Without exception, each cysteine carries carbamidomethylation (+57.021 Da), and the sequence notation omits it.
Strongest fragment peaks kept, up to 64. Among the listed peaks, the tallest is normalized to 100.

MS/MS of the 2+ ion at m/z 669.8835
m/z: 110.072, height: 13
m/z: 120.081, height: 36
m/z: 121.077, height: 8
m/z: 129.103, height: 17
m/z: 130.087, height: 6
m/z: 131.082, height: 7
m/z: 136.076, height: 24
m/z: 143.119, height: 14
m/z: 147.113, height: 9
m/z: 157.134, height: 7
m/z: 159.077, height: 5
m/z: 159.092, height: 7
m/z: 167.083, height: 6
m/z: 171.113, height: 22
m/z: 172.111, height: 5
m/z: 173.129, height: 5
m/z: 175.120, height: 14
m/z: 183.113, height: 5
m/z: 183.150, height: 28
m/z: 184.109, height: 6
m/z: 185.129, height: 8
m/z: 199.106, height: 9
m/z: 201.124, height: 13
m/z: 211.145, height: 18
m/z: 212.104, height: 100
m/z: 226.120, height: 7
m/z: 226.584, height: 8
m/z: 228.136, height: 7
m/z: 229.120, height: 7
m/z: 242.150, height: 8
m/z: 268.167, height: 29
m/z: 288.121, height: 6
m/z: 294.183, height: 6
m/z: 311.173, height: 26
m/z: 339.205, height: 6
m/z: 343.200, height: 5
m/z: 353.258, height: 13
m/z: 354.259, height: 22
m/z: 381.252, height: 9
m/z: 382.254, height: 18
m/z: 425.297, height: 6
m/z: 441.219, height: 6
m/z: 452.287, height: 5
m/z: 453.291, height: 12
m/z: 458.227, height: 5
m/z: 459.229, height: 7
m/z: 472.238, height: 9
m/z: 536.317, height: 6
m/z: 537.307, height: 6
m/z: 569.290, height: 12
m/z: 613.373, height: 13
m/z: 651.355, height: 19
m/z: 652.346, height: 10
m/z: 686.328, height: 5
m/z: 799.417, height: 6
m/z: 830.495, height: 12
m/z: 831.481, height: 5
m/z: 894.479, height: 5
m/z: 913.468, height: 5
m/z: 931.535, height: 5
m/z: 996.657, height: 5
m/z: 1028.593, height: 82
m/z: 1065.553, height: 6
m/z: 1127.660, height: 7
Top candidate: PNVPTPFQLLGR (confidence 85%); else something unlisted (confidence 15%)
Modified residues: none
Chemical formula: C62H99N17O16
Theoretical neutral mass: 1337.7456 Da
Precursor mass error: +5.1 ppm
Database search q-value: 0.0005
Observed mass: 1337.752 Da
Peptide ends: one end was not made by the enzyme
Marked peaks:
m/z: 110.072, height: 13, ion: none
m/z: 120.081, height: 36, ion: imm F
m/z: 121.077, height: 8, ion: none
m/z: 129.103, height: 17, ion: none
m/z: 130.087, height: 6, ion: none
m/z: 131.082, height: 7, ion: none
m/z: 136.076, height: 24, ion: none
m/z: 143.119, height: 14, ion: none
m/z: 147.113, height: 9, ion: none
m/z: 157.134, height: 7, ion: none
m/z: 159.077, height: 5, ion: none
m/z: 159.092, height: 7, ion: none
m/z: 167.083, height: 6, ion: none
m/z: 171.113, height: 22, ion: none
m/z: 172.111, height: 5, ion: none
m/z: 173.129, height: 5, ion: none
m/z: 175.120, height: 14, ion: y1
m/z: 183.113, height: 5, ion: none
m/z: 183.150, height: 28, ion: none
m/z: 184.109, height: 6, ion: a2
m/z: 185.129, height: 8, ion: none
m/z: 199.106, height: 9, ion: none
m/z: 201.124, height: 13, ion: none
m/z: 211.145, height: 18, ion: none
m/z: 212.104, height: 100, ion: b2
m/z: 226.120, height: 7, ion: none
m/z: 226.584, height: 8, ion: none
m/z: 228.136, height: 7, ion: none
m/z: 229.120, height: 7, ion: none
m/z: 242.150, height: 8, ion: none
m/z: 268.167, height: 29, ion: none
m/z: 288.121, height: 6, ion: none
m/z: 294.183, height: 6, ion: none
m/z: 311.173, height: 26, ion: b3
m/z: 339.205, height: 6, ion: none
m/z: 343.200, height: 5, ion: none
m/z: 353.258, height: 13, ion: none
m/z: 354.259, height: 22, ion: none
m/z: 381.252, height: 9, ion: none
m/z: 382.254, height: 18, ion: none
m/z: 425.297, height: 6, ion: none
m/z: 441.219, height: 6, ion: none
m/z: 452.287, height: 5, ion: none
m/z: 453.291, height: 12, ion: none
m/z: 458.227, height: 5, ion: none
m/z: 459.229, height: 7, ion: none
m/z: 472.238, height: 9, ion: none
m/z: 536.317, height: 6, ion: none
m/z: 537.307, height: 6, ion: none
m/z: 569.290, height: 12, ion: none
m/z: 613.373, height: 13, ion: none
m/z: 651.355, height: 19, ion: none
m/z: 652.346, height: 10, ion: none
m/z: 686.328, height: 5, ion: none
m/z: 799.417, height: 6, ion: none
m/z: 830.495, height: 12, ion: y7
m/z: 831.481, height: 5, ion: none
m/z: 894.479, height: 5, ion: none
m/z: 913.468, height: 5, ion: none
m/z: 931.535, height: 5, ion: y8
m/z: 996.657, height: 5, ion: none
m/z: 1028.593, height: 82, ion: y9
m/z: 1065.553, height: 6, ion: none
m/z: 1127.660, height: 7, ion: y10

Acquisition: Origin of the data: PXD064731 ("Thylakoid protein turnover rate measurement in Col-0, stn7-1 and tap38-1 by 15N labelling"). Species of origin: Arabidopsis thaliana. The peptides come from proteins digested with trypsin. Measured on Orbitrap Exploris 240 (HCD).